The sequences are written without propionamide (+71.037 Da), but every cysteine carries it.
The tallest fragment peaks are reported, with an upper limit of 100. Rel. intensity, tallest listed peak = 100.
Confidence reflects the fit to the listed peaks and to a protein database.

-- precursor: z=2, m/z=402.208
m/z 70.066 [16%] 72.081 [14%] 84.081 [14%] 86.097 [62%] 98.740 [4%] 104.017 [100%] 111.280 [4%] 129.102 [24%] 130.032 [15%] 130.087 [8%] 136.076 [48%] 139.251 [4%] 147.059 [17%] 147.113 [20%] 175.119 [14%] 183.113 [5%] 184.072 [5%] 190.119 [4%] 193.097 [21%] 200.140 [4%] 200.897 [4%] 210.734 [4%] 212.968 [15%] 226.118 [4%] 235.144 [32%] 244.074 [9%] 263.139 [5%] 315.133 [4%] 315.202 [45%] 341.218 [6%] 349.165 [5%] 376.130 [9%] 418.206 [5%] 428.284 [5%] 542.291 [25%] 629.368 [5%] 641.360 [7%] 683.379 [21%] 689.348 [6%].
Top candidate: CNSLPAK
ID confidence: highly likely
Modifications: only the fixed ones
Chemical formula: C33H58N10O11S
Calculated mass: 802.4007 Da
Backbone bonds with an ion: 4 of 6
Organism: Bos taurus
Neutral mass: 802.401 Da
Assigned peaks: Imm-L/I 86.097, y3 315.202, y1-H2O 129.102, y1 147.113, a1 147.059, Imm-P 70.066, Imm-K-NH3 84.081, b3 376.130, y1-NH3 130.087, y4 428.284, y6 629.368, y2-H2O 200.140

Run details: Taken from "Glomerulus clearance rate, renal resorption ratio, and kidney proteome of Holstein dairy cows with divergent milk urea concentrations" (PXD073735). organism=Bos taurus. Sample conditions: strain: German Holstein; material: kidney cortex and medulla; medium: total mixed ration, 15% crude protein. Cleaved with trypsin. Instrument for these spectra: Q Exactive HF.